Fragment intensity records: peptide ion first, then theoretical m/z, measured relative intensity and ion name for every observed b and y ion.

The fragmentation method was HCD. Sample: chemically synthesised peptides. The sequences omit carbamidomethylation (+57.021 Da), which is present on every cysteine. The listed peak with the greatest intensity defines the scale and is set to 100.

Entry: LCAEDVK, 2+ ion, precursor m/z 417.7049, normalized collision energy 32
* 147.113;61 (y1)
* 246.181;100 (y2)
* 274.122;31 (b2)
* 345.159;6 (b3)
* 361.163;5 (y6^2)
* 361.208;23 (y3)
* 474.202;1 (b4)
* 490.251;15 (y4)
* 561.288;81 (y5)
* 589.229;3 (b5)
* 721.319;79 (y6)

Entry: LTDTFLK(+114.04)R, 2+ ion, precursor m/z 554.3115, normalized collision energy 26
* 175.119;9 (y1)
* 215.139;36 (b2)
* 330.166;8 (b3)
* 389.732;4 (y5^2)
* 417.257;17 (y2)
* 431.214;10 (b4)
* 447.246;12 (y6^2)
* 497.769;26 (y7^2)
* 530.341;34 (y3)
* 578.282;6 (b5)
* 677.409;36 (y4)
* 691.366;2 (b6)
* 778.457;34 (y5)
* 893.484;100 (y6)
* 933.504;4 (b7)
* 994.532;32 (y7)

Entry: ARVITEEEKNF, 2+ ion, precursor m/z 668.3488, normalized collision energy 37
* 166.086;17 (y1)
* 228.146;22 (b2)
* 280.129;22 (y2)
* 327.214;13 (b3)
* 400.219;1 (b7^2)
* 408.224;14 (y3)
* 440.298;33 (b4)
* 528.788;9 (b9^2)
* 537.267;2 (y4)
* 541.346;18 (b5)
* 585.809;41 (b10^2)
* 670.388;68 (b6)
* 799.431;92 (b7)
* 928.473;100 (b8)
* 1056.568;49 (b9)

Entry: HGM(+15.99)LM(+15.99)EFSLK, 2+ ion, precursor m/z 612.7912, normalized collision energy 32
* 147.113;100 (y1)
* 195.088;97 (b2)
* 260.197;50 (y2)
* 301.625;13 (b5^2)
* 342.123;18 (b3)
* 347.229;42 (y3)
* 366.146;24 (b6^2)
* 439.680;3 (b7^2)
* 455.207;21 (b4)
* 483.196;11 (b8^2)
* 494.297;37 (y4)
* 602.242;18 (b5)
* 623.340;16 (y5)
* 731.285;37 (b6)
* 770.375;11 (y6)
* 878.354;13 (b7)
* 965.386;21 (b8)
* 1030.495;8 (y8)
* 1078.470;8 (b9)
* 1087.516;26 (y9)

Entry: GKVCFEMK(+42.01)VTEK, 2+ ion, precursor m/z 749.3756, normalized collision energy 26
* 147.113;18 (y1)
* 186.124;67 (b2)
* 276.155;11 (y2)
* 285.192;39 (b3)
* 377.203;31 (y3)
* 445.223;15 (b4)
* 476.271;14 (y4)
* 511.744;2 (b8^2)
* 592.291;12 (b5)
* 607.283;8 (y9^2)
* 611.802;5 (b10^2)
* 646.377;16 (y5)
* 656.817;12 (y10^2)
* 676.323;2 (b11^2)
* 720.865;14 (y11^2)
* 721.334;11 (b6)
* 777.417;23 (y6)
* 852.374;7 (b7)
* 906.460;34 (y7)
* 1022.480;15 (b8)
* 1053.529;55 (y8)
* 1121.548;23 (b9)
* 1213.559;100 (y9)
* 1222.596;10 (b10)
* 1312.628;59 (y10)
* 1351.638;11 (b11)